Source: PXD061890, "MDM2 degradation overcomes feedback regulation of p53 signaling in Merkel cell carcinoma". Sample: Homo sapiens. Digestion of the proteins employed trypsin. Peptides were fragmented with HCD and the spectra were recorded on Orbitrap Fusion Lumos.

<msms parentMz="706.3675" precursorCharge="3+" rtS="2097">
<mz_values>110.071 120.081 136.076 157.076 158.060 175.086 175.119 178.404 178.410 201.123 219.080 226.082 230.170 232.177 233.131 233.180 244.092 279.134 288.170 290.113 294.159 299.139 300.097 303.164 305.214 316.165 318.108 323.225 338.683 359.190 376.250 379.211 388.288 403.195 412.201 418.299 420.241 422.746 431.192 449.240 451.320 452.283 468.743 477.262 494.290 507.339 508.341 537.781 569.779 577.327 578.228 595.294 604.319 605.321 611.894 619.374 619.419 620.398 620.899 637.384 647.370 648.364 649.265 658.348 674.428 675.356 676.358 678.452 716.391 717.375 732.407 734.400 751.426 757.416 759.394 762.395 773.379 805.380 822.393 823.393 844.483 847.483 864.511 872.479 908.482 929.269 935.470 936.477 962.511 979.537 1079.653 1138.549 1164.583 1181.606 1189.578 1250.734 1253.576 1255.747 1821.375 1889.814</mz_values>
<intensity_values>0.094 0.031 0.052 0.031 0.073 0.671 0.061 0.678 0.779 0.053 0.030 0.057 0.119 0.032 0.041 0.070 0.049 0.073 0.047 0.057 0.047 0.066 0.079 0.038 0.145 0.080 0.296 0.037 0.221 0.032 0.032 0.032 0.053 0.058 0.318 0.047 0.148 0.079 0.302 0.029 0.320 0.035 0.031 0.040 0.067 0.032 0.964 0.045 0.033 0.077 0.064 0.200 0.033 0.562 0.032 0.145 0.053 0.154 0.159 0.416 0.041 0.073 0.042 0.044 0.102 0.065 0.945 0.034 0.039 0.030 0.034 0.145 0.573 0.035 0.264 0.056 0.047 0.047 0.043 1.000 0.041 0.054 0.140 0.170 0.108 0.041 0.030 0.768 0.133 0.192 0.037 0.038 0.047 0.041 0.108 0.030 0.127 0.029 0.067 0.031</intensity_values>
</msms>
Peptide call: (+304.21)-DGQAM(+15.99)LW(+15.99)DLNEGK(+304.21), probability 90%
Modified residues: a TMTpro tag on the N-terminus, oxidation on M5, oxidation on W7 and a TMTpro tag on K13
Elemental formula: C79[13C]14H147N19[15N]4O30S
Precursor error: +2.4 ppm
Bonds covered: 12 of 12
Protein's organism: Homo sapiens
Stretches of unproven order: none
Ion assignments: 823.393 b5, 508.341 y2, 676.358 b4, 936.477 b6, 751.426 y4, 605.321 b3, 637.384 y3, 451.320 y1, 431.192 int(LW(+15.99)D), 318.108 int(W(+15.99)D), 759.394 b5-64, 979.537 y6, 872.479 b6-64, 420.241 b1, 305.214 cleaved tag, 734.400 y4-17, 619.374 y3-18, 864.511 y5, 962.511 y6-17, 1253.576 b8, 908.482 a6, 1189.578 b8-64, 316.165 int(LW(+15.99)), 577.327 a3, 648.364 a4, 578.228 int(M(+15.99)LW(+15.99)D), 290.113 int(W(+15.99)D-28), 226.082 int(NE-18), 847.483 y5-17, 244.092 int(NE), 1164.583 y7-17, 805.380 b5-18, 288.170 int(LW(+15.99)-28), 658.348 b4-18, 1181.606 y7, 477.262 b2, 1138.549 b7, 219.080 int(AM(+15.99))